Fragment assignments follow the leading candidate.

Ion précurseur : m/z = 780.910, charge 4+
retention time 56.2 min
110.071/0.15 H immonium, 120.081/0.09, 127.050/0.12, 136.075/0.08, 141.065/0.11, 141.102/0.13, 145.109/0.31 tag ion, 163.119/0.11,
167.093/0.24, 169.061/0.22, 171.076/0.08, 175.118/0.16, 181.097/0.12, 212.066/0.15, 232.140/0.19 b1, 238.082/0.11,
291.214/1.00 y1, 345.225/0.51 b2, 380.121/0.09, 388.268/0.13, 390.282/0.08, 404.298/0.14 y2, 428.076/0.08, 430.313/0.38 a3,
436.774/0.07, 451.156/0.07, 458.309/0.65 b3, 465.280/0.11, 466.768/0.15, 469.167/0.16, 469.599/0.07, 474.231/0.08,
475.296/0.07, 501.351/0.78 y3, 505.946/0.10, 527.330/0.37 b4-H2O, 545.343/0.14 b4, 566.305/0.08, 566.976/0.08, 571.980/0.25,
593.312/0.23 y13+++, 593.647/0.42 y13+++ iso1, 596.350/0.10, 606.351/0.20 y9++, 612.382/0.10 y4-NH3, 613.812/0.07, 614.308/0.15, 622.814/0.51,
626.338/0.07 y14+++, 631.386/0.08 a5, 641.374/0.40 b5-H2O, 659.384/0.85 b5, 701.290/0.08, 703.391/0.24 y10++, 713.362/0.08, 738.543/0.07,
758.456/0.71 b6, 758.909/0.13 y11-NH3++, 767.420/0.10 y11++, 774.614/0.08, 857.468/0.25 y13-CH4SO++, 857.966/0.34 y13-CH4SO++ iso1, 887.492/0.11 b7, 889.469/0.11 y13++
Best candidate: (itraq4)-SLLSNVEGDNAVPM(ox)QH(cam)NNRPTQPLK(itraq4) (prob. 55%) / (itraq4)-SLLSNVEGDNAVP(ox)MQH(cam)NNRPTQPLK(itraq4) (prob. 30%)
From protein: Carbonic anhydrase 1 (CA1, P00915)
Location: 229-253
Protein's organism: Homo sapiens

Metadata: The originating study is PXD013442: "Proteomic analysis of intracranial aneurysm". The origin of the sample is Homo sapiens. Sample conditions: material: brain vessel tissue; groups in itraq mix: control and three intracranial aneurysm subgroups (pooled). For digestion, trypsin was used. MS2 spectra: HCD, acquired on LTQ Orbitrap.